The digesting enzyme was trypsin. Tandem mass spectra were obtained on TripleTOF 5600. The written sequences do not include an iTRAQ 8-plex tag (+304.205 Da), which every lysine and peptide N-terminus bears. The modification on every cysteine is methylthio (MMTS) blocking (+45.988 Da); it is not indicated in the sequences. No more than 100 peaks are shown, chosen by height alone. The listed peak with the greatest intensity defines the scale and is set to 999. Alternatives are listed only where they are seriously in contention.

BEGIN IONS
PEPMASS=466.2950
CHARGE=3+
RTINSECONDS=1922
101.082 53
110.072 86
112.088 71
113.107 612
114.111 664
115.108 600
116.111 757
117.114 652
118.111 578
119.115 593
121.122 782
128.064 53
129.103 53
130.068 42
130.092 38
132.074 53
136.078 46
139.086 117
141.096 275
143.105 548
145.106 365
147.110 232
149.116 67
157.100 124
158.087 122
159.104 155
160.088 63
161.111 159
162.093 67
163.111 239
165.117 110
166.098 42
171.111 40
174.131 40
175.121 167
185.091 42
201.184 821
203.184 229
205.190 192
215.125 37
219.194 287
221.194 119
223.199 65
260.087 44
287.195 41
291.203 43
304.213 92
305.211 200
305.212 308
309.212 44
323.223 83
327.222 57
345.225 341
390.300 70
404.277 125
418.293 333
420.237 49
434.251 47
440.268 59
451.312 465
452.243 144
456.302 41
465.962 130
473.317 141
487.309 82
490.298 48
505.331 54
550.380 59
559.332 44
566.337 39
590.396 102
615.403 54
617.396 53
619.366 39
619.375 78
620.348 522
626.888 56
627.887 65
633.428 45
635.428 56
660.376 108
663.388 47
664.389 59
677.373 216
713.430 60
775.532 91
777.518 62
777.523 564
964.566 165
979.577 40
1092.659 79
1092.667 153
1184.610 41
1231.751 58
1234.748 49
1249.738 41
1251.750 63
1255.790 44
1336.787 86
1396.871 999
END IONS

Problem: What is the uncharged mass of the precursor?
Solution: Applying (m/z − 1.00728) × 3 yields 1395.863 Da.

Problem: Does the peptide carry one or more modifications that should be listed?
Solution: No reportable modification.

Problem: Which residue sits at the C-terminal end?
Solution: K (lysine).

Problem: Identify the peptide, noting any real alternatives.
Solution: LSDGIRK
Chance of being right: 99%

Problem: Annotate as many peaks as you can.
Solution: 1396.871: prec | 121.122: reporter | 116.111: reporter | 114.111: reporter | 117.114: reporter | 113.107: reporter | 115.108: reporter | 119.115: reporter | 118.111: reporter | 777.523: y4 | 620.348: b3 | 451.312: y1 | 418.293: b1 | 677.373: b4 | 305.211: cleaved tag | 590.396: y2-NH3 | 304.213: y2 2+ | 487.309: b2-H2O | 390.300: a1 | 505.331: b2 | 490.298: y6 2+ | 260.087: int. SDG | 979.577: y6

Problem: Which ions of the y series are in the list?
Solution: y1, y2, y4 and y6.

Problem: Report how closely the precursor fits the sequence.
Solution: Calc. m/z 466.2959, error -2.0 ppm.